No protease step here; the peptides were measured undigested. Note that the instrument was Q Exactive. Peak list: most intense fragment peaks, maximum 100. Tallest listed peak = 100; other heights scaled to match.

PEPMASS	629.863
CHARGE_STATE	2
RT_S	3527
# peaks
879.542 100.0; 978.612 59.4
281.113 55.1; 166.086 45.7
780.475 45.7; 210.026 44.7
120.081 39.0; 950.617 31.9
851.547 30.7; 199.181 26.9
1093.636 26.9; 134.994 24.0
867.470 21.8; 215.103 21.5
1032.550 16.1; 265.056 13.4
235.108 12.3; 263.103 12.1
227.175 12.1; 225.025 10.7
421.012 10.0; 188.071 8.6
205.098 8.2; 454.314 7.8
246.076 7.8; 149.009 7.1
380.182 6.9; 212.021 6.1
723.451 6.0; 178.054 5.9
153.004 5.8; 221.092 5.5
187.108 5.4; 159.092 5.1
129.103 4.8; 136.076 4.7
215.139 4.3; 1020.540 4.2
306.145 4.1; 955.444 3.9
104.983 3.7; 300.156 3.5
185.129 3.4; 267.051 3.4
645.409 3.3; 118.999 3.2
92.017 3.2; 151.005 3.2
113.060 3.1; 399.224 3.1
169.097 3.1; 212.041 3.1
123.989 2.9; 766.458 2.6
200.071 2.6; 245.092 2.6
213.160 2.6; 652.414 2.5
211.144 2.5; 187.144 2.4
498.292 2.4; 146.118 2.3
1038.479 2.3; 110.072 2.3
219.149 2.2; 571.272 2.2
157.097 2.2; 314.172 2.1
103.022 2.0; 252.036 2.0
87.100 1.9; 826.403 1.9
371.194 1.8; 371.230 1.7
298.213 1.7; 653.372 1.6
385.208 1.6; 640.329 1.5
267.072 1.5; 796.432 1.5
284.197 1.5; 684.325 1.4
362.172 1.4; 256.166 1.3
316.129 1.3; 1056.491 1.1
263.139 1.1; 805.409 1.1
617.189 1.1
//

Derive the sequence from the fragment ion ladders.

The 2+ precursor at m/z 629.863 corresponds to a neutral mass of 1257.711 Da.

The y ions, taken from the C-terminus, build up from water plus a proton (19.018):
y1 166.086: +147.068 = F
y2 281.113: +115.027 = D
y3 380.182: +99.069 = V
y? 805.409: +425.227 = a gap of unknown composition
y? 1032.550: +227.141 = possibly A + R, or L/I + N, or Q + V (order not shown)
End of the y ladder to MH+: 226.17 = a mass that would fit L/I + L/I

The b ions, taken from the N-terminus, build up from a proton (1.007):
b2 227.175: +226.168 = a mass that would fit L/I + L/I
b3 298.213: +71.038 = A
b4 454.314: +156.101 = R
b6 652.414: +198.100 = possibly P + T (order not shown)
b7 723.451: +71.037 = A
b8 780.475: +57.024 = G
b9 879.542: +99.067 = V
b10 978.612: +99.070 = V
b11 1093.636: +115.024 = D
MH+ minus water minus the last b ion: 147.07 = F

Putting the steps together: <226.168>AR<198.100>AGVVDF. This is not a full sequence.

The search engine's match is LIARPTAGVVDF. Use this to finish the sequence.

LI weighs 226.168, for the gap of 226.168.
PT weighs 198.100, for the gap of 198.100.
Its calculated mass is 1257.708 Da, and the precursor gives 1257.711.

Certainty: 99%
Annotation:
mz,ion
120.081,imm F
129.103,internal GV-CO
157.097,internal GV
166.086,y_1
185.129,internal IA
187.108,internal VD-CO
199.181,a_2
215.103,internal VD
227.175,b_2
256.166,internal GVV
263.103,y_2-H2O
281.113,y_2
298.213,b_3
314.172,internal VVD
362.172,y_3-H2O
371.194,internal GVVD
380.182,y_3
454.314,b_4
652.414,b_6
723.451,b_7
780.475,b_8
805.409,y_8
851.547,a_9
879.542,b_9
950.617,a_10
978.612,b_10
1032.550,y_10
1093.636,b_11